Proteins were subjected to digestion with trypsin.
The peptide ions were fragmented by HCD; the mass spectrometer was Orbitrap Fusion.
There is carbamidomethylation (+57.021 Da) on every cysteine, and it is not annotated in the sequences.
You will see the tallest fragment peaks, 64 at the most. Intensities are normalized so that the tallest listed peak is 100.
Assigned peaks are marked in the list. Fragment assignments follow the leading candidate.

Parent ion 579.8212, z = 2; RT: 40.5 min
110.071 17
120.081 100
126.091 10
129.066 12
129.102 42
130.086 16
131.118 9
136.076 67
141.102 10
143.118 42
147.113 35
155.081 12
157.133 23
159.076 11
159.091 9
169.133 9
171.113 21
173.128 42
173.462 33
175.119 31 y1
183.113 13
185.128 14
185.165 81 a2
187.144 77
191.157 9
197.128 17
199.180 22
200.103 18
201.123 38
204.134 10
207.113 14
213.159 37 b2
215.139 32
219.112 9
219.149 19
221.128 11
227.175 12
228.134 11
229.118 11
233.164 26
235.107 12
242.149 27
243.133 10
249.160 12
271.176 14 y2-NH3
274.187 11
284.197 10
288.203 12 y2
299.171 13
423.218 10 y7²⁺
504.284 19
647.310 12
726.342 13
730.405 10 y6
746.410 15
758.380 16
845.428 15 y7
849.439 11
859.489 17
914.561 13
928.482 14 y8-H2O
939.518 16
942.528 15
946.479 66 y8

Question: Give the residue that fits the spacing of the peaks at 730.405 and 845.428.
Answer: Observed difference: 115.023. Matching residue: aspartate (D). Residue mass: 115.027.

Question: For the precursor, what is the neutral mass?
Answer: Neutral mass: 1157.628 Da; formula: (m/z − 1.00728) × 2.

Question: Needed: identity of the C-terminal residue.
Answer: Arginine, R.

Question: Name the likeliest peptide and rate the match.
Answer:
1. LVTDDVVEIR [almost certain, 99%]

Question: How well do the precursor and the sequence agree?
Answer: The m/z calculates to 579.8219, so the error is -1.2 ppm.

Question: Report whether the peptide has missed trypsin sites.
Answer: Zero missed sites.

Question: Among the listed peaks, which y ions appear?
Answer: y1, y2, y6, y7 and y8.

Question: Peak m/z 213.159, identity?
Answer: m/z 213.159 is labelled b2, which refers to the first 2 residues (LV), charge 1+.